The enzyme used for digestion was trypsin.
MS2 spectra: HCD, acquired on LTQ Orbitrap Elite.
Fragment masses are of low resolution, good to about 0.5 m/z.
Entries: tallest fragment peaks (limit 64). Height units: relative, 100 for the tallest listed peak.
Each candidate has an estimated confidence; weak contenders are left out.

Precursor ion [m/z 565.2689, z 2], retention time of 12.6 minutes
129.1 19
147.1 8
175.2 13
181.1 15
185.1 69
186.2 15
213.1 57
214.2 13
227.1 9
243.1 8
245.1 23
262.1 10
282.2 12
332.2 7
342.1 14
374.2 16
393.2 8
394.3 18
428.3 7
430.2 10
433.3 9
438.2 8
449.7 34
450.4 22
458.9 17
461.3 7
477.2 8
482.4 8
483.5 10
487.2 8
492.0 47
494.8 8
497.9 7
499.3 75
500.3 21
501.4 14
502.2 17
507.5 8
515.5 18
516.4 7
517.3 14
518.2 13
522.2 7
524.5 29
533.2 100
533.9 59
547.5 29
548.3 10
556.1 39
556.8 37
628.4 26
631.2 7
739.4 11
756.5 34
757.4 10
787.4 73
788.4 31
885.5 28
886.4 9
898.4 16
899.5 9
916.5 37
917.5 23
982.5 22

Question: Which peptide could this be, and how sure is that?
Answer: M(ox)PEQEPNIR [0.99]

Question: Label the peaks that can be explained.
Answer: 499.3 y4+ | 492.0 y8++ | 556.1 precursor-H2O++ | 756.5 y6+ | 885.5 y7+ | 628.4 y5+ | 245.1 b2+ | 982.5 y8+ | 500.3 y4+ M+1 | 502.2 b4+ | 374.2 b3+ | 175.2 y1+ | 739.4 y6-NH3+ | 757.4 y6+ M+1 | 886.4 y7+ M+1 | 227.1 b2-H2O+ | 482.4 y4-NH3+ | 631.2 b5+

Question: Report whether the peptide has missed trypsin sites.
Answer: None.

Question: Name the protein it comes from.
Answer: Glutamate synthase (NADPH), homotetrameric (Ccel_2545, B8I6A8, Ruminiclostridium cellulolyticum), residues 11 to 19.